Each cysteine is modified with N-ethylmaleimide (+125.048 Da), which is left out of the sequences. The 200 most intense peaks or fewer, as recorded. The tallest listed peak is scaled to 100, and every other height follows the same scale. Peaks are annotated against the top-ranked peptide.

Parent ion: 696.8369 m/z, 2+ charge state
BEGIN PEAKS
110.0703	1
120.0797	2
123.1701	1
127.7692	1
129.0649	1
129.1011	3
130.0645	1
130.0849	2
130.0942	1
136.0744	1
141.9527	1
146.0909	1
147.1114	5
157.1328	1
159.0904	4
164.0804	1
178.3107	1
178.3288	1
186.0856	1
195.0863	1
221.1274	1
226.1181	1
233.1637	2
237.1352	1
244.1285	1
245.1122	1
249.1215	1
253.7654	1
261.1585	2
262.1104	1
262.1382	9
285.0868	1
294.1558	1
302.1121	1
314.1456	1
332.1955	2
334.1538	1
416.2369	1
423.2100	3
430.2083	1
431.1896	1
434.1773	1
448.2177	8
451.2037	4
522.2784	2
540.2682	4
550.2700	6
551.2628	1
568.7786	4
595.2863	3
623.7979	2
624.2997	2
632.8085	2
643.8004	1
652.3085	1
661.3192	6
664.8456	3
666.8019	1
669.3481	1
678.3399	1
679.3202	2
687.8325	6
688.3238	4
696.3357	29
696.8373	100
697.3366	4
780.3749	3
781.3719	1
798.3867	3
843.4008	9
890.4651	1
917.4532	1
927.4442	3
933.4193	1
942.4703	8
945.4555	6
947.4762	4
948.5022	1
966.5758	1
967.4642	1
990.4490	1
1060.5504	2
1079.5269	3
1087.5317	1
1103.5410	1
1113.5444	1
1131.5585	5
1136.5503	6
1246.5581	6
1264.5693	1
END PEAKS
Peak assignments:
mz,ion
110.0703,imm H
120.0797,imm F
129.0649,b2+
129.1011,y1-H2O+
130.0849,y1-NH3+
147.1114,y1+
159.0904,imm W
186.0856,internal GQ
195.0863,internal GH
221.1274,internal FT-CO
237.1352,internal HV
244.1285,y2-H2O+
245.1122,y2-NH3+
249.1215,internal FT
262.1382,y2+
294.1558,internal GHV
302.1121,internal WD
314.1456,b4+
334.1538,internal FW
423.2100,a5+
430.2083,y3-H2O+
431.1896,y3-NH3+
434.1773,b5-NH3+
448.2177,y3+
451.2037,b5+
522.2784,a6+
540.2682,y8++
550.2700,b6+
568.7786,y9++
595.2863,y4+
623.7979,y10-H2O++
624.2997,y10-NH3++
632.8085,y10++
652.3085,y11-H2O++
661.3192,y11++
687.8325,p-H2O++
688.3238,p-NH3++
696.8373,p++
697.3366,p++ isotope
780.3749,b8-H2O+
781.3719,b8-H2O+ isotope
798.3867,b8+
843.4008,y6+
927.4442,b9-H2O+
942.4703,y7+
945.4555,b9+
1079.5269,y8+
1136.5503,y9+
1246.5581,b11+
First choice: AGQGHVFTFWDK
Estimated confidence: confident, 99%
Mods: none; Molecular formula: C66H89N17O17; Explained intensity: 77%; Bond coverage: 10 of 11; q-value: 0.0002

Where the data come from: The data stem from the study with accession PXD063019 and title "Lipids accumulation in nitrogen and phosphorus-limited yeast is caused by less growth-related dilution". Species listed for the study: Yarrowia lipolytica and Rhodotorula toruloides. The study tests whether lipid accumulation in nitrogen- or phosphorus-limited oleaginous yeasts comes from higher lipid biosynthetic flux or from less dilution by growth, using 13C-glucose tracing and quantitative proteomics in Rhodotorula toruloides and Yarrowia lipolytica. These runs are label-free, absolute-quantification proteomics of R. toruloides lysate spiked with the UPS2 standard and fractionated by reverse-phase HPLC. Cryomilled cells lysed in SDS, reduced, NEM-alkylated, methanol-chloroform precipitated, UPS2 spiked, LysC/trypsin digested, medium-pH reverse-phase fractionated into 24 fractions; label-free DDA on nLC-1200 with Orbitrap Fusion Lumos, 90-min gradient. Recorded for this sample: strain: IFO0880; material: cells; method: label-free data-dependent acquisition, Orbitrap Fusion Lumos. Protein cleavage by trypsin. Fragmentation was carried out by HCD.